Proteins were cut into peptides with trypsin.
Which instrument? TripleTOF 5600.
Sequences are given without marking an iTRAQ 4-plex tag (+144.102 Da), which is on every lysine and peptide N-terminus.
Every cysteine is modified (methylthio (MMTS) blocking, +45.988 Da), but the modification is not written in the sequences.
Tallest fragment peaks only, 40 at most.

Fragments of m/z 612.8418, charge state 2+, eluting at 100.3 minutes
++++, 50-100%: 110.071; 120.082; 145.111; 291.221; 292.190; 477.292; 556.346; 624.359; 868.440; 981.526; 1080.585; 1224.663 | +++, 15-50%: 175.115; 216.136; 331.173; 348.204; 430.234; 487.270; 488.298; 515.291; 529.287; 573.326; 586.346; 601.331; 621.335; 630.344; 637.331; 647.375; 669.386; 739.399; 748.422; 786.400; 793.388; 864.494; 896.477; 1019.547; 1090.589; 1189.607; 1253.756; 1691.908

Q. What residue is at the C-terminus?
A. Lysine, written K.

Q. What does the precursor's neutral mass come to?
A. Computed: 1223.669 Da. Method: (m/z − 1.00728) × 2.

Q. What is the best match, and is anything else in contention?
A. VIEDFWK [99%]

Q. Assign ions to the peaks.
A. 477.292 is y2 | 624.359 is y3 | 739.399 is y4 | 868.440 is y5 | 981.526 is y6 | 601.331 is b4 | 120.082 is immonium F | 145.111 is whole tag